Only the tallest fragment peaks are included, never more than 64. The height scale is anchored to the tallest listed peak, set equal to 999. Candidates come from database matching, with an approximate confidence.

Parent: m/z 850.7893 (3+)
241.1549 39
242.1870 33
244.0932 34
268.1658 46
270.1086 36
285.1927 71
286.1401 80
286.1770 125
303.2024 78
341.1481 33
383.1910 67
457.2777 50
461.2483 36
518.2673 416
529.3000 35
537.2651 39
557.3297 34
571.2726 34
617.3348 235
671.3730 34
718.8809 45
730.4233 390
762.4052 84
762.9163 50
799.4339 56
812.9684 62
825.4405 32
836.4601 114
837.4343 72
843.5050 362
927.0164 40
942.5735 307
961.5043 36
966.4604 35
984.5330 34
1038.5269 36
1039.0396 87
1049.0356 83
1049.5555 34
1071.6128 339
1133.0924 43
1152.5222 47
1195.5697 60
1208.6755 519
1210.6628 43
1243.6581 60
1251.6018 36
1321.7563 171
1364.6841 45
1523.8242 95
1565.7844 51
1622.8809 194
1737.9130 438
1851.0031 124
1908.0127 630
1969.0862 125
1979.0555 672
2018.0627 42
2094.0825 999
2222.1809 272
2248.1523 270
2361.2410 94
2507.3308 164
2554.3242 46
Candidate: unassigned

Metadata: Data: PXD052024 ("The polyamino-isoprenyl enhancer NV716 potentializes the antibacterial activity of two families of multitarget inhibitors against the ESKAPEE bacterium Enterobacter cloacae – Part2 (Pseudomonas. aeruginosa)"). This sample is of Pseudomonas aeruginosa BWHPSA046 origin. Experimental condition: strain: PAO1; material: total cell lysate; extract: streptavidin enrichment of desthiobiotin-clicked proteins. The digesting enzyme was trypsin. Source instrument: Q Exactive Plus. Processing: isotope clusters collapsed and converted to charge 1; other peaks left as measured.